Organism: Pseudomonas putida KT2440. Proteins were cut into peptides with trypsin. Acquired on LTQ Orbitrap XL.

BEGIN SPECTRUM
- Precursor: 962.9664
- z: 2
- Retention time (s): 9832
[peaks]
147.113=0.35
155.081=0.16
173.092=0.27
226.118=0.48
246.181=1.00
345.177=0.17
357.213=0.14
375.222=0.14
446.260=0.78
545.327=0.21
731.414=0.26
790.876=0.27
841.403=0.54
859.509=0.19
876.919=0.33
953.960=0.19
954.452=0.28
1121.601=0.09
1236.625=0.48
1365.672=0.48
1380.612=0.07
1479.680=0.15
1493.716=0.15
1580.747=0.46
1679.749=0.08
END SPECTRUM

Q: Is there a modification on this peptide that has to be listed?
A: The answer is no.

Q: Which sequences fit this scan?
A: ATATSQEDFDKWVAEVK [very strong, 99%]

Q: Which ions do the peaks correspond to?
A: y1 at 147.113, b2-H2O at 155.081, b2 at 173.092, b3-H2O at 226.118, y2 at 246.181, b4 at 345.177, y3-H2O at 357.213, y3 at 375.222, y4 at 446.260, y5 at 545.327, y6 at 731.414, y13²⁺ at 790.876, y14²⁺ at 841.403, y7 at 859.509, y15²⁺ at 876.919, precursor-H2O²⁺ at 953.960, precursor-NH3²⁺ at 954.452, y9 at 1121.601, y10 at 1236.625, y11 at 1365.672, b12 at 1380.612, b13 at 1479.680, y12 at 1493.716, y13 at 1580.747, b15 at 1679.749

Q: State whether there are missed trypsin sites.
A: 1, C-terminal to K11.

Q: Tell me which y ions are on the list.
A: y1, y2, y3, y4, y5, y6, y7, y9, y10, y11, y12, y13, y14 and y15.

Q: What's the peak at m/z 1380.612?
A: The peak at m/z 1380.612 is the ion b12, which here means the first 12 residues (ATATSQEDFDKW), charge 1+.